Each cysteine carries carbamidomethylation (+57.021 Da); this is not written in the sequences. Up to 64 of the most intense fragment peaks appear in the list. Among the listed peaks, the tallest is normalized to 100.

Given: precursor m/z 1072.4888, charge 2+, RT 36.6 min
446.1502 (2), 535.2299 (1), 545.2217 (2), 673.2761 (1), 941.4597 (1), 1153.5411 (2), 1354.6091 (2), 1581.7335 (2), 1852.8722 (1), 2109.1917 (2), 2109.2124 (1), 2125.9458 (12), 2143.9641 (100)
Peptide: CMATVGAVSNPDHMNQNLGK, strong
Mods: only the fixed ones | Molecular formula: C86H142N28O30S3 | Monoisotopic mass: 2142.9609 Da | Intensity explained: 87% | Backbone bonds with an ion: 5 of 19 | Protein match: Large ribosomal subunit protein uL2 (rplB, B8H4D7) | Protein positions: 188-207 | Taxon: Caulobacter vibrioides | Specificity: one end was not made by the enzyme | Order not shown by the fragments: C1-M2, A3-V5, G6-V8, S9-N10, P11-D12, H13-K20
Fragment assignments: 2143.9641 (parent), 1581.7335 (y15), 545.2217 (b5-H2O), 446.1502 (b4-H2O), 1354.6091 (y12), 1153.5411 (y10), 1852.8722 (y18), 941.4597 (y8), 673.2761 (b7-H2O)

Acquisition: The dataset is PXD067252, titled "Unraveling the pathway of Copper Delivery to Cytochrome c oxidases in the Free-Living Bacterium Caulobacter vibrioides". The sample comes from Caulobacter vibrioides NA1000. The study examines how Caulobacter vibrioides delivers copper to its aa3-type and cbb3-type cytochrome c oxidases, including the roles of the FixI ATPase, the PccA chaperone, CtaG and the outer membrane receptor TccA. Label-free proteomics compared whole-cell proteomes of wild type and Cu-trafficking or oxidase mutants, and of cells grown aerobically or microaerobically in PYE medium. Sample details: strain: NA1000; material: whole cells. Cleavage enzyme: trypsin. Spectrometer: timsTOF Pro.